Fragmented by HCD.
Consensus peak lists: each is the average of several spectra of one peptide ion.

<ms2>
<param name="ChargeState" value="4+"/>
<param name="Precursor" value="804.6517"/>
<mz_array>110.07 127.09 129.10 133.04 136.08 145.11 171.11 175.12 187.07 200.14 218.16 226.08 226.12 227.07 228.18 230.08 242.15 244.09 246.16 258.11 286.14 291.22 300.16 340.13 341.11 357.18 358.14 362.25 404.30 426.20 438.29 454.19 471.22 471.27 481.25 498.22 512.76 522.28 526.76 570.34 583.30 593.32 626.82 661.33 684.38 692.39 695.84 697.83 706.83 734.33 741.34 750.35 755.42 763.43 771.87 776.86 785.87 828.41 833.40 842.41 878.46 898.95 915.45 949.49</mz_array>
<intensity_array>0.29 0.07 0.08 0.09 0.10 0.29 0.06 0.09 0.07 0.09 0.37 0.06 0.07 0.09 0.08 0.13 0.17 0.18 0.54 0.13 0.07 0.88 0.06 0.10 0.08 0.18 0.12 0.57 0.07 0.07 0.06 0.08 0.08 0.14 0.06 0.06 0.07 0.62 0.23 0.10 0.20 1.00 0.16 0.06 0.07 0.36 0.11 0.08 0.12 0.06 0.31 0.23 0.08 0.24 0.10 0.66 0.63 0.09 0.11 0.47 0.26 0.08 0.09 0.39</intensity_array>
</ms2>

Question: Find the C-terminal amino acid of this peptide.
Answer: That is lysine (K).

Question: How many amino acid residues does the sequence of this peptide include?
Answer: Residue count: 28.

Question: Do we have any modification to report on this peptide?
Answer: Yes, it bears an iTRAQ 4-plex tag on the N-terminus, carbamidomethylation on C8, carbamidomethylation on C12, carbamidomethylation on C26 and an iTRAQ 4-plex tag on K28.

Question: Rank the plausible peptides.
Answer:
1. (+144.10)-TPGAVNAC(+57.02)HLSC(+57.02)SALLQDNIADAVAC(+57.02)AK(+144.10) (confidence 0.99)

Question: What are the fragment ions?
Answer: [(291.22, "y1"), (362.25, "y2"), (522.28, "y3"), (593.32, "y4"), (692.39, "y5"), (763.43, "y6"), (878.46, "y7"), (949.49, "y8"), (246.16, "b1"), (471.27, "b4"), (570.34, "b5"), (684.38, "b6"), (755.42, "b7"), (915.45, "b8"), (526.76, "b9(2+)"), (583.30, "b10(2+)"), (626.82, "b11(2+)"), (706.83, "b12(2+)"), (750.35, "b13(2+)"), (785.87, "b14(2+)"), (842.41, "b15(2+)"), (898.95, "b16(2+)"), (697.83, "b12-18(2+)"), (741.34, "b13-18(2+)"), (776.86, "b14-18(2+)"), (833.40, "b15-18(2+)"), (218.16, "a1"), (171.11, "int(AV)"), (187.07, "int(AD)"), (226.12, "int(PGA)"), (230.08, "int(DN)"), (242.15, "int(LQ)"), (244.09, "int(QD)"), (258.11, "int(ADA)"), (286.14, "int(DAV)"), (300.16, "int(IAD)"), (357.18, "int(LQD)"), (358.14, "int(QDN)"), (471.22, "int(LQDN)"), (498.22, "int(C(+57.02)HLS)"), (110.07, "imm. H"), (133.04, "imm. C(cam)"), (145.11, "tag ion")]

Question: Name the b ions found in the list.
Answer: b1, b4, b5, b6, b7, b8, b9, b10, b11, b12, b13, b14, b15 and b16.

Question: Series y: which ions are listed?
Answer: y1, y2, y3, y4, y5, y6, y7 and y8.

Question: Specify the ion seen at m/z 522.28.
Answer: The annotation at m/z 522.28 is y3, which stands for the last 3 residues (CAK), charge 1+.